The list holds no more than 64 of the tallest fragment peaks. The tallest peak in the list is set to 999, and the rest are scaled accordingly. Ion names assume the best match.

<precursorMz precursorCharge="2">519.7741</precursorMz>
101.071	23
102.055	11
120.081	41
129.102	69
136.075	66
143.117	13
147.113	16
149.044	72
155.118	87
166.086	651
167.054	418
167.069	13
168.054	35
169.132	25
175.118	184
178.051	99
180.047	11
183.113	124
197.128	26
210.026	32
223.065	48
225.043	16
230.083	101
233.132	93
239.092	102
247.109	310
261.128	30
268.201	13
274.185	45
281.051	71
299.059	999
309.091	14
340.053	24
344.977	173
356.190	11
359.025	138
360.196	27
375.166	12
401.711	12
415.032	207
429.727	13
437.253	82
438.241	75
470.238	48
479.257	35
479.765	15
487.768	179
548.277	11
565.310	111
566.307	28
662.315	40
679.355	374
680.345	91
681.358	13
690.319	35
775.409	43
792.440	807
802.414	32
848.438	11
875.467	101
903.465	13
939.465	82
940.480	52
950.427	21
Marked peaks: y1 (175.12) | y2 (274.19) | y3 (437.25) | y4 (565.31) | y5 (679.36) | y6 (792.44) | y7 (939.47) | y7++ (470.24) | b2 (247.11) | b3 (360.20) | y4-NH3 (548.28) | y5-NH3 (662.32) | y6-NH3 (775.41) | y7-CH4SO (875.47) | y7-CH4SO++ (438.24) | b2-CH4SO (183.11) | int LNQ (356.19) | int M[Oxidation]LN (375.17) | Imm-Q (101.07) | Imm-Y (136.08)
Candidates: {"VM[Oxidation]LNQYVR": "confident, 99%"}
Matched intensity: 38%
Cleavages seen: 7 of 7
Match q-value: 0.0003
Taxon: Bacillus subtilis

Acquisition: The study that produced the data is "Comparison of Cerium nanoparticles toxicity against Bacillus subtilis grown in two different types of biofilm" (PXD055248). Sampled organism(s): Bacillus subtilis. The study compares the proteome of Bacillus subtilis grown in two biofilm modes, pellicle biofilm and swarming, and the bacterial response to cerium oxide and SiO2 nanoparticles at high and low concentrations in each mode. Shotgun proteomics was used to find differences linked to growth mode, such as sporulation, and to nanoparticle exposure, such as iron homeostasis. Proteolytic enzyme: trypsin. Instrument for these spectra: Q Exactive.